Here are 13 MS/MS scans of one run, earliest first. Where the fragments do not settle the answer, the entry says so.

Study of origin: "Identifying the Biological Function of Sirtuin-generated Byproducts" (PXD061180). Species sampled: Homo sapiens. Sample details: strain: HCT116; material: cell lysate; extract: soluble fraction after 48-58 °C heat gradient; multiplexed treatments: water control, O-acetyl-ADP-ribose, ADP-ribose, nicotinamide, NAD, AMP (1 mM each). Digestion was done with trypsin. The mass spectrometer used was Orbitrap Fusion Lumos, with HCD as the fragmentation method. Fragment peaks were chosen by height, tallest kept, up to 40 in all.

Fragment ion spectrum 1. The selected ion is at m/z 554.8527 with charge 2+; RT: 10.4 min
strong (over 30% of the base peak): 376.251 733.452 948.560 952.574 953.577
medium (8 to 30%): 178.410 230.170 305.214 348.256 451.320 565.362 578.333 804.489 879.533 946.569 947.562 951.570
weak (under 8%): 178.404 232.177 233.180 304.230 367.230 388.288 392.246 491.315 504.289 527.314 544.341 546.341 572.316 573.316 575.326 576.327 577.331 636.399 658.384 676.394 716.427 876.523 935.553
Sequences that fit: no peptide assigned

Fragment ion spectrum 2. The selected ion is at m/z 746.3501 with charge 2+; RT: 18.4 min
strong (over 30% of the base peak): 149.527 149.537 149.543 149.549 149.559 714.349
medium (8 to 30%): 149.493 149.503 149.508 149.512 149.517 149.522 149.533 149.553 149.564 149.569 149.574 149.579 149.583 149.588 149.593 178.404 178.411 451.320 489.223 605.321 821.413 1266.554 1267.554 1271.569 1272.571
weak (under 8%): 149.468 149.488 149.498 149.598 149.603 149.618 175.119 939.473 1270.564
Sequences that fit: not identified

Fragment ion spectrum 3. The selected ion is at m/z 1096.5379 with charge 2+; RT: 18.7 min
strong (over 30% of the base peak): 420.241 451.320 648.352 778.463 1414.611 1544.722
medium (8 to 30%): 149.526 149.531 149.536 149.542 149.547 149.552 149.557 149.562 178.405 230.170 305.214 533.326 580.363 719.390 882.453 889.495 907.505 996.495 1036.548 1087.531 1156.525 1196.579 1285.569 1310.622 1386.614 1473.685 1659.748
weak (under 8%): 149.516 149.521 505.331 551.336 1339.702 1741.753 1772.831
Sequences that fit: none found

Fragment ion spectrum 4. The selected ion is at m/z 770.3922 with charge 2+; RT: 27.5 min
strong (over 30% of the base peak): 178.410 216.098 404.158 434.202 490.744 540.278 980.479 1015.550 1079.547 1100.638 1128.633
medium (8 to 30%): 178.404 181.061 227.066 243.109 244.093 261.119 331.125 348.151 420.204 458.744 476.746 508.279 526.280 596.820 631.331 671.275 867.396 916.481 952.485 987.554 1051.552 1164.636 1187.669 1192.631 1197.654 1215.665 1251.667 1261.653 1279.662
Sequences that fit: unidentified

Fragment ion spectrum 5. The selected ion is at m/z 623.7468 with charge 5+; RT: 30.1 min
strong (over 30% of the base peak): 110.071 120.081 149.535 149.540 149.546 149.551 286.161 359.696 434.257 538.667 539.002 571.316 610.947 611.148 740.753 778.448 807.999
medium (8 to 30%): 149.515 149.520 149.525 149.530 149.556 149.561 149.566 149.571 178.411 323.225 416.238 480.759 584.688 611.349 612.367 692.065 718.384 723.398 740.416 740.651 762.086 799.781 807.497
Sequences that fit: no reliable match

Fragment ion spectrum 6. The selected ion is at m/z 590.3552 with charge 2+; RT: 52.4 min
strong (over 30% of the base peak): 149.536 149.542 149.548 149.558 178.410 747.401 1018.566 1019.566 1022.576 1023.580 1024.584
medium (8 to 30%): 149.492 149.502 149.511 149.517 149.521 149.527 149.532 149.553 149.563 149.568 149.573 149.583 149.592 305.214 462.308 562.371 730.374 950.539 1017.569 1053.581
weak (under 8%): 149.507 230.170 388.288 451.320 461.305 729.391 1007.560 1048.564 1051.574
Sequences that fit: unknown

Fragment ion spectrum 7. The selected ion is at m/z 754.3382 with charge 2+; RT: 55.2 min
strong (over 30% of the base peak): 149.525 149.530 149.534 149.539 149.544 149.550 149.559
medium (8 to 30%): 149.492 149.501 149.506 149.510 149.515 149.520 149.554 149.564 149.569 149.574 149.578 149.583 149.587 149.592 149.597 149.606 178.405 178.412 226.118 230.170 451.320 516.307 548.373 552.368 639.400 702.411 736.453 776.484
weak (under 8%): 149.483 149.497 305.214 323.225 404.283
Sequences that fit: no confident match

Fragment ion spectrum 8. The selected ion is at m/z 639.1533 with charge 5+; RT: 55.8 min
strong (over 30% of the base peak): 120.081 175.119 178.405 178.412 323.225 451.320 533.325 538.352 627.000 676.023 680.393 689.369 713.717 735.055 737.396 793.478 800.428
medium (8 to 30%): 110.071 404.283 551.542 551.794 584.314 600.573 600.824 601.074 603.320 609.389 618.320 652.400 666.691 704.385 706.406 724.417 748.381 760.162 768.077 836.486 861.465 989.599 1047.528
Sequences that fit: unidentified

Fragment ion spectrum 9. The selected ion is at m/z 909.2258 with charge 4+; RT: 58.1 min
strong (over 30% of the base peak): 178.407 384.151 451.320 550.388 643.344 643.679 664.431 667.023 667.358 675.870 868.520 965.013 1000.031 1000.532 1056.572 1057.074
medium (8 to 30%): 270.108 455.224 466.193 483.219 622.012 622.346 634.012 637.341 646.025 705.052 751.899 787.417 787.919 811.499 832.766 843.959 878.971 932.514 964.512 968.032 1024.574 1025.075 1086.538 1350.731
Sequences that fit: unknown

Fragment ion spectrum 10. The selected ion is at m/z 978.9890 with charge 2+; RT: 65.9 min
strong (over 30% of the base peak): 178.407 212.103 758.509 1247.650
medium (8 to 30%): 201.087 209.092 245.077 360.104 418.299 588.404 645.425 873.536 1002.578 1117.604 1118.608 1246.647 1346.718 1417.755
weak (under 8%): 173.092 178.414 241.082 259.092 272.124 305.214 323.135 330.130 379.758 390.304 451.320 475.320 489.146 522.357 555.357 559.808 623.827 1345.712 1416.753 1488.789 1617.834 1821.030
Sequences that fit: no peptide assigned

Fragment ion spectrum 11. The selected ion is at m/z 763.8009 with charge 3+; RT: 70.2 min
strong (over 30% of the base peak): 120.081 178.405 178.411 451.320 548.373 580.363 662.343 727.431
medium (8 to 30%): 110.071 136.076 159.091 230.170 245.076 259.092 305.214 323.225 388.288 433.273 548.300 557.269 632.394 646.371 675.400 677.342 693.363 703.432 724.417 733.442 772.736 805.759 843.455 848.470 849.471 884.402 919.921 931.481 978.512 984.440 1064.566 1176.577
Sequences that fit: no peptide assigned

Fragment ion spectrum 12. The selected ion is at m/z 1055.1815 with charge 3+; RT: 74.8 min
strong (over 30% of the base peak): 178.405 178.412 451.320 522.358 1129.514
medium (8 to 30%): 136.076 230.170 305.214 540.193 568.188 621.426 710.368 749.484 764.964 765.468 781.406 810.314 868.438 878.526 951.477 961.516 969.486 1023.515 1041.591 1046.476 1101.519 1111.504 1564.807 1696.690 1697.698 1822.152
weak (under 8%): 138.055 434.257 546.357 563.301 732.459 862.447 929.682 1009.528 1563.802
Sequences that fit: no reliable match

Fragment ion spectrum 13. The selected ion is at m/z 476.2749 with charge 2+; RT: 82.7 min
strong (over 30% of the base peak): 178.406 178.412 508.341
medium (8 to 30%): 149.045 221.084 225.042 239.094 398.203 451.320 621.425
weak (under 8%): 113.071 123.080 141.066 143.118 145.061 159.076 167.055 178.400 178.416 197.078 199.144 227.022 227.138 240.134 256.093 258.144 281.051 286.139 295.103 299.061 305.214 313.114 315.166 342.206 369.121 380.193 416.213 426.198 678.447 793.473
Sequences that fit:
- (+42.01)-GSSGIGK(+304.21): uncertain
- (+42.01)-GSSGLGK(+304.21): outside chance
Leucine and isoleucine cannot be told apart here.
Matched peaks (top candidate):
159.08  a2
240.13  SGI-H2O internal
256.09  b3-H2O
258.14  SGI internal
305.21  tag ion
313.11  b4-H2O
315.17  SGIG internal
426.20  b5-H2O
451.32  y1
508.34  y2
621.43  y3
678.45  y4